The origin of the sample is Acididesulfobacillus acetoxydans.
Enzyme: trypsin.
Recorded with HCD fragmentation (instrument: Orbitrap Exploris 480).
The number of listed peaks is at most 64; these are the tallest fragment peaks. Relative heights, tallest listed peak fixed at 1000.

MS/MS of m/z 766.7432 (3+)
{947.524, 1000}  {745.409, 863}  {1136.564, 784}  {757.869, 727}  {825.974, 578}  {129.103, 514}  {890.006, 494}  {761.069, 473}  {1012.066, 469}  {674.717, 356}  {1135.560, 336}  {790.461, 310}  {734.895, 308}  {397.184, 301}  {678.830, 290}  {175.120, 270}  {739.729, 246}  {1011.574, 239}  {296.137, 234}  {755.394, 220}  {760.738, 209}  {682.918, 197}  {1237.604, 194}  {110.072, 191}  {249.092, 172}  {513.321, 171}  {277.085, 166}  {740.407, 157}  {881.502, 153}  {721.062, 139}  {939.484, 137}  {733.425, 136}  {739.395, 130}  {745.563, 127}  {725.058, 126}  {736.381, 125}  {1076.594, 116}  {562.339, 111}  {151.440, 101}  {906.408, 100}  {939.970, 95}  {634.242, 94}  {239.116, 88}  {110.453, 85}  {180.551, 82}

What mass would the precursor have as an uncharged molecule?
With 1.00728 as the proton mass, (m/z − 1.00728) × 3 = 2297.208 Da.

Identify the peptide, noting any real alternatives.
M(+15.99)EKDQANTQLNRLQVPAGIR
Reliability: firm, 99%

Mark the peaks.
175.120: y1, 249.092: a2, 277.085: b2, 513.321: y5, 562.339: y10++, 674.717: y18+++, 682.918: y12++, 733.425: y13++, 745.409: parent-CH4SO+++, 760.738: parent-H2O+++, 761.069: parent-NH3+++, 790.461: y14++, 825.974: y15++, 881.502: y16-NH3++, 890.006: y16++, 947.524: y17++, 1011.574: y18++